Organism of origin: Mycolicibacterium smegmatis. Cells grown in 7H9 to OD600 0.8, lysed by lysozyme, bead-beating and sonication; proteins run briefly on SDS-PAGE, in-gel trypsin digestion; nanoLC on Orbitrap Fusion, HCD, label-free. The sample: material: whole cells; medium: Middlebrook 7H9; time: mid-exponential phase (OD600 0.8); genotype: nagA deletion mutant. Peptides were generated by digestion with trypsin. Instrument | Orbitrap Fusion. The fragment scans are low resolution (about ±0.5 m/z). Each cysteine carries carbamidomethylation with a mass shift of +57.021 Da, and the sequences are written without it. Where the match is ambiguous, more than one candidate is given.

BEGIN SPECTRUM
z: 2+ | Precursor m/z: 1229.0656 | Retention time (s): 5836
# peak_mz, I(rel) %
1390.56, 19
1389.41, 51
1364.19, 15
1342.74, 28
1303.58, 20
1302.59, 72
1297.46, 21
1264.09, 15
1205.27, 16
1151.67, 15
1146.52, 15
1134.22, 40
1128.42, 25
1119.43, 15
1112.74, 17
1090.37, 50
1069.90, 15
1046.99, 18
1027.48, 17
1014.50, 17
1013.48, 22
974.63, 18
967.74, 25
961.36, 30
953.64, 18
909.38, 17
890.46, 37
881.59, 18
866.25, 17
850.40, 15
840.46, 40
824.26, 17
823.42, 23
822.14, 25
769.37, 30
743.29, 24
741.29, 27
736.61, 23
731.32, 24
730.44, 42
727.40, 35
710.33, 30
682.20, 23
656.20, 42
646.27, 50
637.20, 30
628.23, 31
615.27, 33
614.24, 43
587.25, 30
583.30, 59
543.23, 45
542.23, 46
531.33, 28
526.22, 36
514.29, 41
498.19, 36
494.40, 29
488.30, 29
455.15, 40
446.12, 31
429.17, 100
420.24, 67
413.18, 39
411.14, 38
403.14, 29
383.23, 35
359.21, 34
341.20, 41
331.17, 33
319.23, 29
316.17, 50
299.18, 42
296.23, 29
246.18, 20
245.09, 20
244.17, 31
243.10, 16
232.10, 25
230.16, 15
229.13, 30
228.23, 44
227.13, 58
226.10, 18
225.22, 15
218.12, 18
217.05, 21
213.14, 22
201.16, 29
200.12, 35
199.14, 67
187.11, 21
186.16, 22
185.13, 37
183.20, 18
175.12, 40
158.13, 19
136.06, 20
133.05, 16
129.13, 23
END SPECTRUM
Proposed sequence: LIADELNALDSPDEACFYTSGR
Reliability: 99%
Chemical formula: C105H161N27O39S
Theoretical neutral mass: 2456.1166 Da
Precursor mass error: +0.0 ppm
Explained intensity: 32%
Backbone bonds with an ion: 17 of 21
Observed mass: 2456.117 Da
Fragment matches: 175.12 -> y(1), 232.10 -> y(2), 319.23 -> y(3), 420.24 -> y(4), 583.30 -> y(5), 730.44 -> y(6), 890.46 -> y(7), 961.36 -> y(8), 1090.37 -> y(9), 1302.59 -> y(11), 1389.41 -> y(12), 227.13 -> b(2), 413.18 -> b(4), 542.23 -> b(5), 769.37 -> b(7), 840.46 -> b(8), 953.64 -> b(9), 158.13 -> y(1)-17, 823.42 -> b(8)-17, 199.14 -> a(2), 514.29 -> a(5), 136.06 -> immonium Y, 731.32 -> y(6) isotope, 1303.58 -> y(11) isotope, 1390.56 -> y(12) isotope